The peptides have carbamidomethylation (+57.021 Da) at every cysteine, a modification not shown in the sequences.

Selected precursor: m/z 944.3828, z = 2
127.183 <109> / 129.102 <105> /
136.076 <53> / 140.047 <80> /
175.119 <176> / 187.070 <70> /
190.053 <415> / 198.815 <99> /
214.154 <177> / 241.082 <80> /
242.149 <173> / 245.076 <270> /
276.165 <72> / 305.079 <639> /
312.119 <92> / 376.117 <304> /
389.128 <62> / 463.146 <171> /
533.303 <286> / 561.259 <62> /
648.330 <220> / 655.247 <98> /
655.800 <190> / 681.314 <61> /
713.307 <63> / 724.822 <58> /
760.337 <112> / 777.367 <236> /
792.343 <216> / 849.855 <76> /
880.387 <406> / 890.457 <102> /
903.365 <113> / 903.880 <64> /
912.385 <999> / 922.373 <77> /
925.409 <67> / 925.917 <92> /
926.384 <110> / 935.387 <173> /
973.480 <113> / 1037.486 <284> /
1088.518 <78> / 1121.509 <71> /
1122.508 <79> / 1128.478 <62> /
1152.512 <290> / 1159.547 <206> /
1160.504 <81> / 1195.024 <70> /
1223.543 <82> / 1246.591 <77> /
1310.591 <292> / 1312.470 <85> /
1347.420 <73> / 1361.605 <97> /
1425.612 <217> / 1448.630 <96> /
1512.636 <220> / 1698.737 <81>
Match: (+42.01)-M(+15.99)DASDSADM(+15.99)LEDEKTR (secure)
Mass error: +0.0 ppm | Backbone bonds with an ion: 14 of 15 | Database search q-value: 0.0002 | Protein match: Sorting nexin (Snx6, A0A2B4RPA5) | Protein's organism: Stylophora pistillata | Precursor neutral mass: 1886.751 Da
What each peak is: y1 175.119; internal DA 187.070; b1 190.053; b2-CH4SO 241.082; internal ED 245.076; y2 276.165; b2 305.079; b3-CH4SO 312.119; b3 376.117; internal DASD 389.128; b4 463.146; y4 533.303; y5 648.330; y11++ 655.800; y12-CH4SO++ 681.314; y12++ 713.307; y6-NH3 760.337; y6 777.367; y14++ 792.343; y15++ 849.855; y7 890.457; precursor-CH4SO++ 912.385; precursor-H2O++ 935.387; y8 1037.486; y9-CH4SO 1088.518; y9 1152.512; y10 1223.543; y11-CH4SO 1246.591; y11 1310.591; y12-CH4SO 1361.605; y12 1425.612; y13 1512.636; y15 1698.737

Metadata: Organism of origin: Stylophora pistillata. Conditions of this sample: material: whole body tissue; treatment: seawater pCO2 ~480 ppm (control); time: 62 days; medium: seawater at 28 C; method: Q Exactive HF, label-free. The proteins were cleaved with trypsin. The fragments were produced by HCD.